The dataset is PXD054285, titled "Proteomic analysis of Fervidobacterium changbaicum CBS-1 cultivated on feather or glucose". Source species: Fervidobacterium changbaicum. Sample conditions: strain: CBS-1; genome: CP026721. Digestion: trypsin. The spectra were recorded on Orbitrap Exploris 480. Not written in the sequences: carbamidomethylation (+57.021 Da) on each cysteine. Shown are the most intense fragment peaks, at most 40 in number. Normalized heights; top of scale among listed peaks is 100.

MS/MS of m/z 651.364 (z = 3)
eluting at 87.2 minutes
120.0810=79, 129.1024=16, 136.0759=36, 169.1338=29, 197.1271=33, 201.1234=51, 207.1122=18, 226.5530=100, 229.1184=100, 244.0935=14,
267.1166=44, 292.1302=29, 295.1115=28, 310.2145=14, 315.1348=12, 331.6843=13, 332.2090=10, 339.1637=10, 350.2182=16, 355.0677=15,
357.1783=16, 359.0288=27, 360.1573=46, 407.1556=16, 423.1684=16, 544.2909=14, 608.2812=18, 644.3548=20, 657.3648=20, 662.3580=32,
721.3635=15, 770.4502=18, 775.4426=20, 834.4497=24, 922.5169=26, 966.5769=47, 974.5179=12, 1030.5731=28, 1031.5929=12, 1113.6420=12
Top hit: HVLPNTIFPVLIQASM[+15.9949]R
Match probability: 90%
Mods: oxidation on M16
Formula: C89H146N24O23S
Calculated monoisotopic mass: 1951.0713 Da
Share of listed intensity explained: 39%
Cleavages seen: 7 of 16
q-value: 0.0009
Source protein: ABC transporter permease (CBS1_10005, A0ABX5QUZ5)
Precursor neutral mass: 1951.070 Da
Residues the ladder does not order: H1-L3, P4-T6, P9-V10, Q13-R17
Labelled peaks:
120.0810=79 Imm-F, 129.1024=16 unassigned, 136.0759=36 unassigned, 169.1338=29 unassigned, 197.1271=33 unassigned, 201.1234=51 unassigned, 207.1122=18 unassigned, 226.5530=100 unassigned, 229.1184=100 unassigned, 244.0935=14 unassigned,
267.1166=44 unassigned, 292.1302=29 unassigned, 295.1115=28 unassigned, 310.2145=14 internal VLP, 315.1348=12 unassigned, 331.6843=13 b6++, 332.2090=10 b3-H2O, 339.1637=10 unassigned, 350.2182=16 b3, 355.0677=15 unassigned,
357.1783=16 unassigned, 359.0288=27 unassigned, 360.1573=46 unassigned, 407.1556=16 unassigned, 423.1684=16 unassigned, 544.2909=14 b5-NH3, 608.2812=18 y5, 644.3548=20 b6-H2O, 657.3648=20 y6-CH4SO, 662.3580=32 b6,
721.3635=15 y6, 770.4502=18 y7-CH4SO, 775.4426=20 b7, 834.4497=24 y7, 922.5169=26 b8, 966.5769=47 y9-CH4SO, 974.5179=12 unassigned, 1030.5731=28 y9, 1031.5929=12 unassigned, 1113.6420=12 y10-CH4SO